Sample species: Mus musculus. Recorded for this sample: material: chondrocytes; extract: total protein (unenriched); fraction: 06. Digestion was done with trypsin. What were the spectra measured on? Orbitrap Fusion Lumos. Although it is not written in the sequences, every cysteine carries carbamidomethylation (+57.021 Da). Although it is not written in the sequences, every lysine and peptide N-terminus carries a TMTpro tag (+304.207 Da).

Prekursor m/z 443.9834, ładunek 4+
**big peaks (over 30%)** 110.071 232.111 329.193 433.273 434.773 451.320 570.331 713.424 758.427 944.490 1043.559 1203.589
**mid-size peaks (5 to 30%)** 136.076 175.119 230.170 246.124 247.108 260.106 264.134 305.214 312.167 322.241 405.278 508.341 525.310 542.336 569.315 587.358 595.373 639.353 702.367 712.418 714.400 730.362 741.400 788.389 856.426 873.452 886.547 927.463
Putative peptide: QHCVADTATRPGR, probability 99%
PTMs: only the fixed ones; Theoretical neutral mass: 1771.9072 Da; Precursor mass error: -1.5 ppm; Explained intensity: 69%; Source protein: Prolyl 3-hydroxylase 3 (P3h3, Q8CG70); Position in protein: 291-303; Measured neutral mass: 1771.904 Da; Residues whose order the peaks leave open: T7-R10, P11-G12
Annotation: 110.071 [Imm-H] | 175.119 [y1] | 232.111 [int. CV-28] | 260.106 [int. CV] | 305.214 [cleaved tag] | 312.167 [y3-17] | 329.193 [y3] | 405.278 [a1] | 433.273 [b1] | 542.336 [a2] | 569.315 [y5-17] | 570.331 [b2] | 702.367 [a3] | 730.362 [b3] | 741.400 [y7-17] | 758.427 [y7] | 856.426 [y8-17] | 873.452 [y8] | 927.463 [y9-17] | 944.490 [y9] | 1043.559 [y10] | 1203.589 [y11]